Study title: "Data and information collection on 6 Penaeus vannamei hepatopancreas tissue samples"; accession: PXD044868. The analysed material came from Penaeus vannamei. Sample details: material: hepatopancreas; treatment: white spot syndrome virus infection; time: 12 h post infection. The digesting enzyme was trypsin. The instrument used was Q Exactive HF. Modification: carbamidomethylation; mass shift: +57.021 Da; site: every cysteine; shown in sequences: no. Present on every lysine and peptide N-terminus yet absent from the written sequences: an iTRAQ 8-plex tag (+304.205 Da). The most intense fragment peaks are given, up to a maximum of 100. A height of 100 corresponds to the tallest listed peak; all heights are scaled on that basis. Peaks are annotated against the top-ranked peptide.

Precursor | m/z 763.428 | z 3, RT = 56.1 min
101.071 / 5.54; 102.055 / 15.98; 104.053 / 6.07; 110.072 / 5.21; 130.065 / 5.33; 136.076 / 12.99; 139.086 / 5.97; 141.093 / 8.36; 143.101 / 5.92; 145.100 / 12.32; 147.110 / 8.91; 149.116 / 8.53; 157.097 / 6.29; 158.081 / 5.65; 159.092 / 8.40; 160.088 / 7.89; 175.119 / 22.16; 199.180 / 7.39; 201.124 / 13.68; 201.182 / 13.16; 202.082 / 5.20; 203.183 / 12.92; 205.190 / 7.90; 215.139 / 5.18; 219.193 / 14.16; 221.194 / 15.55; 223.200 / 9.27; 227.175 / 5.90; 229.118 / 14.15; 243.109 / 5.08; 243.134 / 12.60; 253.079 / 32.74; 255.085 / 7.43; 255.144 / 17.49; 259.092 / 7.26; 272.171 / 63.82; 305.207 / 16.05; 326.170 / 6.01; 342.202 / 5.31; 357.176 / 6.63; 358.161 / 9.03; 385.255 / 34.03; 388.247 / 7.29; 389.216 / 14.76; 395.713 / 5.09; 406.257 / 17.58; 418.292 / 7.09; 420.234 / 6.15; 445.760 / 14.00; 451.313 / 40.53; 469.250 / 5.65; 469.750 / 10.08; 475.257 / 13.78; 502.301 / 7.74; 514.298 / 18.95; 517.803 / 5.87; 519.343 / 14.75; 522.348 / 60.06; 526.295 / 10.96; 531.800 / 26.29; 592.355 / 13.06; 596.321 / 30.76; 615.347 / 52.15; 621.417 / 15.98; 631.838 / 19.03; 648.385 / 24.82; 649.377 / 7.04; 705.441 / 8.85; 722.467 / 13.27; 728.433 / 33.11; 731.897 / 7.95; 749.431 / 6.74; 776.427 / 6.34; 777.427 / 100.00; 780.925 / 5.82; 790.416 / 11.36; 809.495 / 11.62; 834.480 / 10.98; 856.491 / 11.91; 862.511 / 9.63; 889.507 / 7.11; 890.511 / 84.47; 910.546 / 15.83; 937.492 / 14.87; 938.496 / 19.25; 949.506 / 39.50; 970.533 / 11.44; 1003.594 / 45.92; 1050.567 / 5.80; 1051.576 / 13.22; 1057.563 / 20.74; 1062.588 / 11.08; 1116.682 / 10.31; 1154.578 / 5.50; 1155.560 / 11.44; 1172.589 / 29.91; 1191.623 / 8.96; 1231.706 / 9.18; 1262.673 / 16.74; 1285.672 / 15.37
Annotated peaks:
* 175.12 = y1
* 272.17 = y2
* 385.26 = y3
* 514.30 = y4
* 615.35 = y5
* 728.43 = y6
* 856.49 = y7
* 970.53 = y8
* 1057.56 = y9
* 1172.59 = y10
* 1285.67 = y11
* 406.26 = b1
* 519.34 = b2
* 648.39 = b3
* 777.43 = b4
* 890.51 = b5
* 1003.59 = b6
* 1116.68 = b7
* 1231.71 = b8
* 255.14 = y2-NH3
* 420.23 = y7-NH3++
* 1154.58 = y10-H2O
* 1155.56 = y10-NH3
* 749.43 = a4
* 199.18 = int. LL-CO
* 201.12 = int. LD-CO
* 202.08 = int. SN
* 215.14 = int. LT
* 227.18 = int. LL
* 229.12 = int. LD
* 243.11 = int. NQ
* 243.13 = int. LE
* 259.09 = int. EE
* 342.20 = int. LLD
* 101.07 = immonium Q
* 102.06 = immonium E
Leading candidate: TLEELLLDSNQLTELPR
Confidence in the match: almost certain, 99%
Explained intensity: 49% | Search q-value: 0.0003 | From protein: Disease resistance R13L4/SHOC-2-like LRR domain-containing protein (C7M84_017818, A0A423SJ11) | Protein positions: 42-58